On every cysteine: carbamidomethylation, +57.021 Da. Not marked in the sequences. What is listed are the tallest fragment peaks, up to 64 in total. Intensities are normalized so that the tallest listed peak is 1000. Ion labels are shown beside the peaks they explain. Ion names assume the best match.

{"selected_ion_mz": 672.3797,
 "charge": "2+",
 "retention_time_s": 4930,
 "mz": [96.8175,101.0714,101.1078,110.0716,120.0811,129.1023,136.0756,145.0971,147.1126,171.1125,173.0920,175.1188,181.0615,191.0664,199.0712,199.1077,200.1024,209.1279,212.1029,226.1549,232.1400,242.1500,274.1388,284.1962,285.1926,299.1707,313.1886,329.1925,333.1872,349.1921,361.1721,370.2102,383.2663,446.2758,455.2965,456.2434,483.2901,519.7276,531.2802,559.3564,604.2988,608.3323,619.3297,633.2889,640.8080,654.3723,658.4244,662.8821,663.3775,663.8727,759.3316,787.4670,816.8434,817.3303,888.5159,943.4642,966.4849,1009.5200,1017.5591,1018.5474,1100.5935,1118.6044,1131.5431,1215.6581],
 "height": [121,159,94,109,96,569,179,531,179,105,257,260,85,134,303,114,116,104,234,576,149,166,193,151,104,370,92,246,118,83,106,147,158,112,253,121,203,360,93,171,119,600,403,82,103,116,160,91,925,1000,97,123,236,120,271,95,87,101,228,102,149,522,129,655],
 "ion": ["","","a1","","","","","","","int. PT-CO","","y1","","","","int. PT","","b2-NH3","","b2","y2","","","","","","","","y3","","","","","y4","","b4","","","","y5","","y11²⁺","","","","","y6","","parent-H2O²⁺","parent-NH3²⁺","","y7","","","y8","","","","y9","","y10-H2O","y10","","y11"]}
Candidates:
#1 KPTETEVIITGR (99%)
Modified residues: none | Elemental formula: C58H102N16O20 | Intensity explained: 46% | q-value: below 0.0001 | Precursor neutral mass: 1342.745 Da | Order taken from the database: none

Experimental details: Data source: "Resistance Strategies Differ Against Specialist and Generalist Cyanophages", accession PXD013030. Sample details: organism: Synechococcus; treatment: uninfected. Proteins were subjected to digestion with trypsin. Recorded with HCD fragmentation (instrument: Q Exactive).